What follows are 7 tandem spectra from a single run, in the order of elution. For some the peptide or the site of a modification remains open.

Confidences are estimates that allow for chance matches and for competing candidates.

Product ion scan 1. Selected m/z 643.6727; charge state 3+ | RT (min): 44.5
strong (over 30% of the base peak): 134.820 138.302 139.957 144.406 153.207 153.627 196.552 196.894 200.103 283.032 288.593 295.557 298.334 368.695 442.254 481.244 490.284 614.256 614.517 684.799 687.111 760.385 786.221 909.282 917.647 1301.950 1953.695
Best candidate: AQTLPASVASATAESSPGKR
Match confidence: 0.60
Peak labels: 200.103 b(2), 760.385 y(7)

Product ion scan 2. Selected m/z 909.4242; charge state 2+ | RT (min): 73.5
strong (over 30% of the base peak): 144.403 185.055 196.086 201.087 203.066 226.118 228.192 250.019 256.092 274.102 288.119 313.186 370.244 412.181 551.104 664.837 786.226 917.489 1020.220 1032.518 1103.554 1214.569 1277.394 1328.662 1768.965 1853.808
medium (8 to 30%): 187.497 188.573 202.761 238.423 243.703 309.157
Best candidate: DSAESPQADTEDLAQLK
Match confidence: 0.90
Peak labels: 185.055 b(2)-H2O, 201.087 internal AE, 203.066 b(2), 226.118 internal PQ, 256.092 b(3)-H2O, 274.102 b(3), 288.119 internal SAE, 313.186 internal LAQ, 370.244 y(3)-H2O, 412.181 internal PQAD, 664.837 y(12)^2+, 917.489 y(8), 1032.518 y(9), 1103.554 y(10), 1328.662 y(12)

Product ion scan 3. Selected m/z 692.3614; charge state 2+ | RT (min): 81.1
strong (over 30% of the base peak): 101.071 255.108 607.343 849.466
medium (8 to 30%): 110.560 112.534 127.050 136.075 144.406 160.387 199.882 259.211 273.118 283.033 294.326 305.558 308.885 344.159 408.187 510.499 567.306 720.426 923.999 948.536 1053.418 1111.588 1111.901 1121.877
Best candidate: GSQYVELPYTVK
Match confidence: 0.90
Peak labels: 101.071 immonium Q, 127.050 b(2)-H2O, 136.075 immonium Y, 255.108 b(3)-H2O, 273.118 b(3), 607.343 y(5), 720.426 y(6), 849.466 y(7), 948.536 y(8)

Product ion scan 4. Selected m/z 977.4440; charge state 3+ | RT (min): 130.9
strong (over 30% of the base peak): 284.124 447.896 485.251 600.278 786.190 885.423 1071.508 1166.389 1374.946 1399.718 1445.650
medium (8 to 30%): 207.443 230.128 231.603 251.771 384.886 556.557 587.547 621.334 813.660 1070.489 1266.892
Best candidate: AWGQTAGPASQQTSNPDYNAWVDFYR
Match confidence: 0.60
Peak labels: 230.128 a(2), 485.251 y(3), 600.278 y(4), 885.423 y(6), 1445.650 y(11)

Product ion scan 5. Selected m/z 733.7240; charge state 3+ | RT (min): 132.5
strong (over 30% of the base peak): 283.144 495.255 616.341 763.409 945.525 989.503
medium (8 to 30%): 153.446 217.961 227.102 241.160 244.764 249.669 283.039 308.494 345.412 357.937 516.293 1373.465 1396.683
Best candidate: YFPPALHVTLAPEFAQELR
Match confidence: 0.60
Peak labels: 227.102 internal PE, 283.144 a(2), 495.255 y(8)^2+, 516.293 internal PPALH, 616.341 y(5), 763.409 y(6), 989.503 y(8)

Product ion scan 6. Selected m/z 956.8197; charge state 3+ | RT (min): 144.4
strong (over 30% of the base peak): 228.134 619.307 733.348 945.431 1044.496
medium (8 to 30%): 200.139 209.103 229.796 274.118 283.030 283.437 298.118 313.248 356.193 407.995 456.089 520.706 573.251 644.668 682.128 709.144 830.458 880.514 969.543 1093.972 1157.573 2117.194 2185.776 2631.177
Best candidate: NIQVEESNLLSWQGLIVPDNPPYDK
Match confidence: 0.90
Peak labels: 200.139 a(2), 228.134 b(2), 274.118 internal SW, 356.193 b(3), 619.307 y(5), 733.348 y(6), 945.431 y(8), 1044.496 y(9), 1157.573 y(10)

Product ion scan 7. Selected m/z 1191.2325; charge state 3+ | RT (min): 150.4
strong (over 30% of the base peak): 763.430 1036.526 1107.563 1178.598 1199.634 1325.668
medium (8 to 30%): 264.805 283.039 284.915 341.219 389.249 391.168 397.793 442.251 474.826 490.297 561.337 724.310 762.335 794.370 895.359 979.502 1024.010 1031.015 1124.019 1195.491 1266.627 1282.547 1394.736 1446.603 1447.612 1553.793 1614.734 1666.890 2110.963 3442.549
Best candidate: SEVTNSHFSDDNLMETVLNLFAAGTDTTATTLR
Match confidence: 0.90
Peak labels: 341.219 internal LNL, 389.249 y(3), 490.297 y(4), 561.337 y(5), 763.430 y(7), 979.502 y(9), 1036.526 y(10), 1107.563 y(11), 1124.019 b(20)^2+, 1178.598 y(12), 1325.668 y(13), 1446.603 b(13), 1447.612 b(13) M+1

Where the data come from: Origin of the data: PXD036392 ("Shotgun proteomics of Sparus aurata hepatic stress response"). Species of origin: Sparus aurata. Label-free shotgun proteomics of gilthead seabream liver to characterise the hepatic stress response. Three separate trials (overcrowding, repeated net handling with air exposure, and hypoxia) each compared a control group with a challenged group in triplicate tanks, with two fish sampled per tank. Cleaved with trypsin. What were the spectra measured on? Q Exactive.